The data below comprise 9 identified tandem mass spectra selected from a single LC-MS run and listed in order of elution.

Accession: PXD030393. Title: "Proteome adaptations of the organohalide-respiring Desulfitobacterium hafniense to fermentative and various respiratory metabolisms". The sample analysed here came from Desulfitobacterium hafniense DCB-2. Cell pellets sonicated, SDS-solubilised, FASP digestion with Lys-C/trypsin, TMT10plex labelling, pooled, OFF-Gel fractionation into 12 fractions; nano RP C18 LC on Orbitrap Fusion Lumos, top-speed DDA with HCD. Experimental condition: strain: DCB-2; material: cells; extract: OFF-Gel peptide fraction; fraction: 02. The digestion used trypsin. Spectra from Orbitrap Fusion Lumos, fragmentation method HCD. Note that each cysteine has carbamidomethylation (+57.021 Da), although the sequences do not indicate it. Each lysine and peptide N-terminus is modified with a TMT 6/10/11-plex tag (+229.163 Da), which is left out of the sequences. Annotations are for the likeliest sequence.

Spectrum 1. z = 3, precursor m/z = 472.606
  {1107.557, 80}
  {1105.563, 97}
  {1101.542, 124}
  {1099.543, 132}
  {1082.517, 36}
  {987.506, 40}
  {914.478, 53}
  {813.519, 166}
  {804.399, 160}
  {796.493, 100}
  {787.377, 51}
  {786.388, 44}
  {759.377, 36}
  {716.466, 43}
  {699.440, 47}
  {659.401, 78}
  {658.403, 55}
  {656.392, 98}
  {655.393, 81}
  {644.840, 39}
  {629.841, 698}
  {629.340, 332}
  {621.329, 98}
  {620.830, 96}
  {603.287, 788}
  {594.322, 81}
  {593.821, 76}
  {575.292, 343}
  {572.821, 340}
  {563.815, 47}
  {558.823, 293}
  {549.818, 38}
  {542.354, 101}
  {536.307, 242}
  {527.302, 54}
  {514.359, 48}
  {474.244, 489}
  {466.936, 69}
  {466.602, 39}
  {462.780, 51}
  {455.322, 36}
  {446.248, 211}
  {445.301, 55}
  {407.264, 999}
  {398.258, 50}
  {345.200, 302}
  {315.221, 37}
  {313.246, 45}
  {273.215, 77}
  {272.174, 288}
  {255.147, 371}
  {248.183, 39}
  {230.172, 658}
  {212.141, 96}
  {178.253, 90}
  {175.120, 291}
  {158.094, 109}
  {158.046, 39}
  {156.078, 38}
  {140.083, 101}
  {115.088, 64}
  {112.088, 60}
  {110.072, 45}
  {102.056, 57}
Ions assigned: imm(E) 102.06; imm(R-NH3) 112.09; y1-NH3 158.09; y1 175.12; intact tag 230.17; y2-NH3 255.15; y2 272.17; y3++ 315.22; b1 345.20; y5-H2O++ 398.26; y5++ 407.26; int(SK) 445.30; a2 446.25; int(KP) 455.32; y6-H2O++ 462.78; p-H2O+++ 466.60; b2 474.24; y7-H2O++ 527.30; y7++ 536.31; int(PSK) 542.35; b6-H2O++ 563.82; b6++ 572.82; a3 575.29; b3 603.29; y4-NH3 699.44; y4 716.47; a5 759.38; b5 787.38; y5-NH3 796.49; y5 813.52
Proposed sequence: DEEPSKPR
Confidence in the match: 0.99

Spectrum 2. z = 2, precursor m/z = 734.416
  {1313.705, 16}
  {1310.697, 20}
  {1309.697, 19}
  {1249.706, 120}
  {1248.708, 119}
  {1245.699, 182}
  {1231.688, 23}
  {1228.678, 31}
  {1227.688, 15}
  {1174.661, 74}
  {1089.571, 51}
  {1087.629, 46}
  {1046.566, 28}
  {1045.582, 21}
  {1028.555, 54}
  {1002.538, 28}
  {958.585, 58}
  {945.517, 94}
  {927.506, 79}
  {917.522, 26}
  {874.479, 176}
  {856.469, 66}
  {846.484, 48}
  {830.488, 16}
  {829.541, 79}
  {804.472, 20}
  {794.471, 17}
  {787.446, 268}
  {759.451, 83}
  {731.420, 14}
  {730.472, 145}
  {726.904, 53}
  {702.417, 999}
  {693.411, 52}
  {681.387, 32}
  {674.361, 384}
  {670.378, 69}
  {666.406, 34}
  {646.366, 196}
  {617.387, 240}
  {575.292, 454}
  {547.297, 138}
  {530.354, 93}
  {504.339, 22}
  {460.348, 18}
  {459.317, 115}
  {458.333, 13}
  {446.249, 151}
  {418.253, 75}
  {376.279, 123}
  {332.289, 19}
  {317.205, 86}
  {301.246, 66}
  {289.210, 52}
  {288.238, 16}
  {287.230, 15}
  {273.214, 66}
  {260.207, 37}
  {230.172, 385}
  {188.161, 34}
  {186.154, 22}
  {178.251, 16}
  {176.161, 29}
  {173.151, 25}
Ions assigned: intact tag 230.17; a1 289.21; b1 317.21; y1 376.28; a2 418.25; b2 446.25; y2-CH4SO 459.32; y3-CH4SO 530.35; a3 547.30; b3 575.29; y4-CH4SO 617.39; a4 646.37; b4 674.36; y4 681.39; p-CH4SO++ 702.42; y5-CH4SO 730.47; a5 759.45; b5 787.45; y5 794.47; y6-CH4SO 829.54; a6 846.48; b6-H2O 856.47; b6 874.48; a7 917.52; b7-H2O 927.51; b7 945.52; y7-CH4SO 958.59; b8-CH4SO 1028.56; y8-CH4SO 1087.63
Proposed sequence: SEEVISAM[Oxidation]K
Confidence in the match: 0.99

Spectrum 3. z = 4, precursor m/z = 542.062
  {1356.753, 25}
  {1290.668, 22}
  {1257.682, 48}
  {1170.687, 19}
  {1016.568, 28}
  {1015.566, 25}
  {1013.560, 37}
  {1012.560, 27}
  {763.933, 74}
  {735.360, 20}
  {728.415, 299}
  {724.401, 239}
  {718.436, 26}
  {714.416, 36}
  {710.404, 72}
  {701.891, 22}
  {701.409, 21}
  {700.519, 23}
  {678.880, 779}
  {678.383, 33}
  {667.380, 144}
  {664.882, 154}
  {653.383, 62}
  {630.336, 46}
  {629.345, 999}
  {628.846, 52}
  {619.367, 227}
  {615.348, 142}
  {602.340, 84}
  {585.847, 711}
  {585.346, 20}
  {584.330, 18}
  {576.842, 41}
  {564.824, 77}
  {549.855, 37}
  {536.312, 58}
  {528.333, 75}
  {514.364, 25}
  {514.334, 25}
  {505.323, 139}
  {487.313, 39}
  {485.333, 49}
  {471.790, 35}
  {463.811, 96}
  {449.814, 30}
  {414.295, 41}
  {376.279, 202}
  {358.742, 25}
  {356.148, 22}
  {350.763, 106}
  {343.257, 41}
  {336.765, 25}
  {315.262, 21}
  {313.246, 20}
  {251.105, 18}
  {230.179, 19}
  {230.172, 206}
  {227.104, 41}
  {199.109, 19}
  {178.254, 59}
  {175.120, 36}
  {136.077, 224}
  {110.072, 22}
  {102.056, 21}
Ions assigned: imm(E) 102.06; imm(Y) 136.08; intact tag 230.17; a1 315.26; b1 343.26; b2++ 350.76; int(PEE) 356.15; y1 376.28; b4++ 463.81; y2-H2O 487.31; y2 505.32; b5++ 528.33; b6-H2O++ 576.84; b6++ 585.85; y3-NH3 602.34; y3 619.37; b7++ 667.38; b2 700.52; y4-NH3 701.41; y4 718.44; b8++ 724.40; b6 1170.69
Proposed sequence: LKPEEDYNVNEK
Confidence in the match: 0.99

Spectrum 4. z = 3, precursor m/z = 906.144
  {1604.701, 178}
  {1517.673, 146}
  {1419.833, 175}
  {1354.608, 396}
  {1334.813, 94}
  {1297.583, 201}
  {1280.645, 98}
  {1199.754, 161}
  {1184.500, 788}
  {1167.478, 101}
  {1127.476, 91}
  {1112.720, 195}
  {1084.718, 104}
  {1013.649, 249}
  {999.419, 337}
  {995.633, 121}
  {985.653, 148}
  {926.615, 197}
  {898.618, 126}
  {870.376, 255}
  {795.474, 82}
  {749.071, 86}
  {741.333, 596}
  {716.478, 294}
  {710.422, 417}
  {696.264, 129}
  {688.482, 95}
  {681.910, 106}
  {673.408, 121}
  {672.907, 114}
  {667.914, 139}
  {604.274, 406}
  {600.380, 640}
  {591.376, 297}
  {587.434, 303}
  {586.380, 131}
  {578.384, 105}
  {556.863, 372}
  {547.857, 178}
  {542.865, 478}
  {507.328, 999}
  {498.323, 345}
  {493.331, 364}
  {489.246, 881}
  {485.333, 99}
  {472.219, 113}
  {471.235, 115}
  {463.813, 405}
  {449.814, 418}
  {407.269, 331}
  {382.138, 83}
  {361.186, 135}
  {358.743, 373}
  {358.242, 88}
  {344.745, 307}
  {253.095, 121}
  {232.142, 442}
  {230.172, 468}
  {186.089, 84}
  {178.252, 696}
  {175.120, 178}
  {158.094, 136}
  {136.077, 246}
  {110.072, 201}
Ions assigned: imm(H) 110.07; imm(Y) 136.08; y1-NH3 158.09; y1 175.12; int(GQ) 186.09; intact tag 230.17; y2 232.14; int(HD) 253.10; b2++ 358.74; y3 361.19; int(EHD) 382.14; b3++ 407.27; b4++ 463.81; y4-H2O 471.24; y4-NH3 472.22; y4 489.25; b5-H2O++ 498.32; b5++ 507.33; b6-H2O++ 547.86; b6++ 556.86; b1 587.43; b7-H2O++ 591.38; b7++ 600.38; y5 604.27; b8-H2O++ 672.91; b8-H2O++ iso1 673.41; b8++ 681.91; a2 688.48; b9++ 710.42; b2 716.48; y6 741.33; b11++ 795.47; y7 870.38; a4 898.62; b4 926.62; a5 985.65; b5-H2O 995.63; y8 999.42; b5 1013.65; a6 1084.72; b6 1112.72; y9 1127.48; y10-NH3 1167.48; y10 1184.50; b7 1199.75; y11 1297.58; y12 1354.61; b9 1419.83; y13 1517.67; y14 1604.70
Proposed sequence: KEPLSVSYGIGQEEHDQEGR
Confidence in the match: 0.99

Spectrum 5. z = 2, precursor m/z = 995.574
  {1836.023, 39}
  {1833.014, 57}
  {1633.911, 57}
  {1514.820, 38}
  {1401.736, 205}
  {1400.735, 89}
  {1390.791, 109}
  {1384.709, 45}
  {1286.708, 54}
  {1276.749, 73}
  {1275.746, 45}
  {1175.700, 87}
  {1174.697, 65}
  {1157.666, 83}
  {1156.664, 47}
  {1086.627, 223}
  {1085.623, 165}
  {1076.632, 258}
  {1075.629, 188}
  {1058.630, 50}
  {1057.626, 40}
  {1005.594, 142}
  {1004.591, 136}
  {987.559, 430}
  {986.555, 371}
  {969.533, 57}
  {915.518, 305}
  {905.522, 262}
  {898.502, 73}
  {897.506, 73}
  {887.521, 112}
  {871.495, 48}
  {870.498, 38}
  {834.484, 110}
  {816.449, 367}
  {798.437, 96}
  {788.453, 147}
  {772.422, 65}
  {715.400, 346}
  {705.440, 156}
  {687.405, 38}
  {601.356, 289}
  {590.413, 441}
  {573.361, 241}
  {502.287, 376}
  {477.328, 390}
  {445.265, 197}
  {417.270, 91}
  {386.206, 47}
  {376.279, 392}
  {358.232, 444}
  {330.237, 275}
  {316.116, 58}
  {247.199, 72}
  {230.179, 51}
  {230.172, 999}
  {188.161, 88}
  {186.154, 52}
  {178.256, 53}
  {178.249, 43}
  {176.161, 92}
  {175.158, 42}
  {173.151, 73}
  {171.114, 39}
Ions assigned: int(VA) 171.11; intact tag 230.17; int(AED) 316.12; a1 330.24; b1 358.23; y1 376.28; int(NTVA) 386.21; a2 417.27; b2 445.27; y2 477.33; b3 502.29; a4 573.36; y3 590.41; b4 601.36; a5 687.41; y4 705.44; b5 715.40; a6 788.45; b6-H2O 798.44; b6 816.45; y5 834.48; a7 887.52; b7-H2O 897.51; b7-H2O iso1 898.50; y6 905.52; b7 915.52; b8-NH3 969.53; b8 986.56; y7-NH3 987.56; y7 1004.59; y7 iso1 1005.59; y8-H2O 1057.63; y8-H2O iso1 1058.63; y8 1075.63; b9 1085.62; b9 iso1 1086.63; b10 1156.66; y9-NH3 1157.67; y9 1174.70; y9 iso1 1175.70; y10 1275.75; b12 1400.74
Proposed sequence: QSGVNTVAVAEDITK
Confidence in the match: 0.99

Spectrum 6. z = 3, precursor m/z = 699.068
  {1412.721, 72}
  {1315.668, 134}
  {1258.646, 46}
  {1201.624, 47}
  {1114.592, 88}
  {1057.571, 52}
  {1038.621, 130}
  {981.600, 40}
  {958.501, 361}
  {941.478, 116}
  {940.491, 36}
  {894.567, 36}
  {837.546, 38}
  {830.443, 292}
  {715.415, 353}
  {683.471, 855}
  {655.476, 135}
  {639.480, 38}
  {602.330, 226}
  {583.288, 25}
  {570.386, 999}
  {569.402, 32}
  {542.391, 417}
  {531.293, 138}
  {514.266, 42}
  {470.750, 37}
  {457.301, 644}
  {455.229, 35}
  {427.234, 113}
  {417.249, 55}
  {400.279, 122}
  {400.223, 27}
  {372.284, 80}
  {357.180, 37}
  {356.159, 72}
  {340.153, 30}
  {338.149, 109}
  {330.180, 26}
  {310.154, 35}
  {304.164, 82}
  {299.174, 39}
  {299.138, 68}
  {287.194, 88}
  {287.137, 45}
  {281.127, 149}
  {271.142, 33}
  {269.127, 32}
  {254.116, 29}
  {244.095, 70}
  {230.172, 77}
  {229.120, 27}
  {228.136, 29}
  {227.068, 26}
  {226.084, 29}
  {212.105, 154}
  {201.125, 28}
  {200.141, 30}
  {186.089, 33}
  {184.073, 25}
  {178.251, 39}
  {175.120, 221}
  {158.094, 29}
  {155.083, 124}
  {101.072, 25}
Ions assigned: imm(Q) 101.07; int(PG) 155.08; y1-NH3 158.09; y1 175.12; int(AN) 186.09; int(VQ-CO) 200.14; int(DL-CO) 201.13; int(PGG) 212.11; int(VQ) 228.14; int(DL) 229.12; intact tag 230.17; int(QD) 244.10; y2-NH3 287.14; b1 287.19; int(PGGS) 299.14; int(LAN) 299.17; y2 304.16; int(PGGSG) 356.16; int(QDL) 357.18; a2 372.28; y3-NH3 400.22; b2 400.28; y3 417.25; int(PGGSGV) 455.23; b3 457.30; y8-H2O++ 470.75; y4-NH3 514.27; y4 531.29; a4 542.39; b4 570.39; y5 602.33; a5 655.48; b5 683.47; y6 715.42; y7 830.44; b7 837.55; b8 894.57; y8-H2O 940.49; y8-NH3 941.48; y8 958.50; b9 981.60; b10 1038.62; y9 1057.57; y10 1114.59; y11 1201.62; y12 1258.65; y13 1315.67; y14 1412.72
Proposed sequence: GIGILPGGSGVQDLANIER
Confidence in the match: 0.99

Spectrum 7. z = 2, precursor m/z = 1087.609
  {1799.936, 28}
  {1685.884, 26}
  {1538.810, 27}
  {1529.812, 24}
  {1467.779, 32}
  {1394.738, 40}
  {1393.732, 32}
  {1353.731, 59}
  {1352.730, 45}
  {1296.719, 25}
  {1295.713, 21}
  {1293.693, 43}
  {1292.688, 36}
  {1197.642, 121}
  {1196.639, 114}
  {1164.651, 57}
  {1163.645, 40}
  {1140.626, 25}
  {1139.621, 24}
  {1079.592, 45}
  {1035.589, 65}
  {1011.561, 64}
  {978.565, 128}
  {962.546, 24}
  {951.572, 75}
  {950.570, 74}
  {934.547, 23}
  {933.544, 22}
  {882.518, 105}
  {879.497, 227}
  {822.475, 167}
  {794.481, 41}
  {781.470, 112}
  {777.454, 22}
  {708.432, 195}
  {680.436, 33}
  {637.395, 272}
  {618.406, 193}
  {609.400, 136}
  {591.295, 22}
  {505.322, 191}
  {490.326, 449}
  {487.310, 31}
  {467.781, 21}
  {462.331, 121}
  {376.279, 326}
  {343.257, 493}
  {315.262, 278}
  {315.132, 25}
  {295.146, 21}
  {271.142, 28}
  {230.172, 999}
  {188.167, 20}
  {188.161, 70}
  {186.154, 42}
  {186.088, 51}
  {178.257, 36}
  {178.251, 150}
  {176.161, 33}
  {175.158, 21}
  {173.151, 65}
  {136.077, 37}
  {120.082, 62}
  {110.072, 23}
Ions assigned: imm(F) 120.08; imm(Y) 136.08; int(AN) 186.09; intact tag 230.17; int(NGV) 271.14; int(FF) 295.15; int(GQE) 315.13; a1 315.26; b1 343.26; y1 376.28; a2 462.33; y2-H2O 487.31; b2 490.33; y2 505.32; a3 609.40; y3 618.41; b3 637.40; a4 680.44; b4 708.43; y4 781.47; a5 794.48; b5 822.48; b6 879.50; y5 882.52; a7 950.57; a7 iso1 951.57; b7 978.57; y6 1011.56; b8 1035.59; y7 1139.62; y7 iso1 1140.63; b9 1163.65; b9 iso1 1164.65; y8 1196.64; y8 iso1 1197.64; b10 1292.69; b10 iso1 1293.69; y9 1295.71; y9 iso1 1296.72; y10 1352.73; y10 iso1 1353.73; b11 1393.73; b11 iso1 1394.74
Proposed sequence: LFFANGVGQETYLEK
Confidence in the match: 0.99

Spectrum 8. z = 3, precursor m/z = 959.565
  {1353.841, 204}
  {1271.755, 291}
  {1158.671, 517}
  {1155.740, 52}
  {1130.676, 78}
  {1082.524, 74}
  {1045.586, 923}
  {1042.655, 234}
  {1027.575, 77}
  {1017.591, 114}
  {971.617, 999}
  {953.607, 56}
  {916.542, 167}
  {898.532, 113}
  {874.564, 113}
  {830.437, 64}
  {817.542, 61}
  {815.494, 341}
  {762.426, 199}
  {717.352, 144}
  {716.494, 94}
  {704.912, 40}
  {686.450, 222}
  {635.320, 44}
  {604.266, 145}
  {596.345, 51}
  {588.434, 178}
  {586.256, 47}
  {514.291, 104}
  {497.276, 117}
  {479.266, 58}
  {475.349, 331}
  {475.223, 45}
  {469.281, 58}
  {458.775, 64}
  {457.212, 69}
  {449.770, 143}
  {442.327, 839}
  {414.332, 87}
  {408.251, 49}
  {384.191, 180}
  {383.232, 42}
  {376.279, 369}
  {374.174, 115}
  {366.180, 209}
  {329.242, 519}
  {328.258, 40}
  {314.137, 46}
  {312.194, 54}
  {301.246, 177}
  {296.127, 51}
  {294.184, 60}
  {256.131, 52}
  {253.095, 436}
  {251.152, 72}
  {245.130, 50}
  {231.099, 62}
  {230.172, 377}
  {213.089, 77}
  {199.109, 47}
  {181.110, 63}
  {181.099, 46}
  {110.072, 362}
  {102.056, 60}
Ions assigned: imm(E) 102.06; imm(H) 110.07; int(PT-H2O) 181.10; int(PT) 199.11; int(DP) 213.09; intact tag 230.17; int(ET) 231.10; int(PF) 245.13; int(IH) 251.15; int(HD) 253.10; int(PGT) 256.13; int(PTL-H2O) 294.18; int(DPT-H2O) 296.13; a1 301.25; int(PTL) 312.19; int(DPT) 314.14; b1 329.24; int(IHD) 366.18; int(PFE) 374.17; y1 376.28; int(PTLA) 383.23; int(PGTQ) 384.19; a2 414.33; b2 442.33; int(PFET) 475.22; y2 475.35; int(IIHD) 479.27; int(PGTQI) 497.28; y3 588.43; int(PGTQIV) 596.35; int(PFETE) 604.27; b4 686.45; b10++ 704.91; y4 716.49; int(PFETEI) 717.35; b11++ 762.43; b5 815.49; y5 817.54; y6 874.56; b6-H2O 898.53; b6 916.54; y7-H2O 953.61; y7 971.62; a7 1017.59; b7-H2O 1027.58; y8 1042.66; b7 1045.59; a8 1130.68; y9 1155.74; b8 1158.67; b9 1271.76; y11 1353.84
Proposed sequence: VIPFETEIIHDPTLAPGTQIVK
Confidence in the match: 0.99

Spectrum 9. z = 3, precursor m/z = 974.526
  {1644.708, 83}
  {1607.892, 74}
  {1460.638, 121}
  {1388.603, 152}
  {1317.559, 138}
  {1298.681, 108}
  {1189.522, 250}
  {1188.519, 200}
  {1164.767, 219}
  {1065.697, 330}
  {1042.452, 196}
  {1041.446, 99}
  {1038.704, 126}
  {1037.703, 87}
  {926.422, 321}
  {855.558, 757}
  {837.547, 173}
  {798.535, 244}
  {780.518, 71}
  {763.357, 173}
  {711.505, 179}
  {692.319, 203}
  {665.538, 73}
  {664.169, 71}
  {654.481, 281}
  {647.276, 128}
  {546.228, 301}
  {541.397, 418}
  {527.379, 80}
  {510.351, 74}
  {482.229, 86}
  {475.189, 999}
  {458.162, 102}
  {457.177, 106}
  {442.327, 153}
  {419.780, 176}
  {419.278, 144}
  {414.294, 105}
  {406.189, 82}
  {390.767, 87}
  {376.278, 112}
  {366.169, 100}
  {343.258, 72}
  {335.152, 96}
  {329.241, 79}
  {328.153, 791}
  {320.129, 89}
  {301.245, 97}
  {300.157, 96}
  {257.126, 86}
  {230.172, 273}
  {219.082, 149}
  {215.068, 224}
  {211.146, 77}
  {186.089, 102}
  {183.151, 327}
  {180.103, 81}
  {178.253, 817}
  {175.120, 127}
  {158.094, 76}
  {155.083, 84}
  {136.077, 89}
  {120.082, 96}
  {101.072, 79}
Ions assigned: imm(Q) 101.07; imm(F) 120.08; imm(Y) 136.08; int(GP) 155.08; y1-NH3 158.09; y1 175.12; int(PI-CO) 183.15; int(GQ) 186.09; int(PI) 211.15; intact tag 230.17; int(GQA) 257.13; a1 301.25; b1 329.24; y2 335.15; y3 406.19; b2 442.33; b3 541.40; b4 654.48; y6 692.32; b5 711.51; y7 763.36; b6-H2O 780.52; b6 798.54; b7-H2O 837.55; b7 855.56; y8 926.42; a9 1037.70; y9 1041.45; b9 1065.70; b10 1164.77; y10 1188.52; y10 iso1 1189.52; y11 1317.56; y12 1388.60; y15 1644.71
Proposed sequence: VLVIGSGPIVIGQAAEFDYAGTQACR
Confidence in the match: 0.99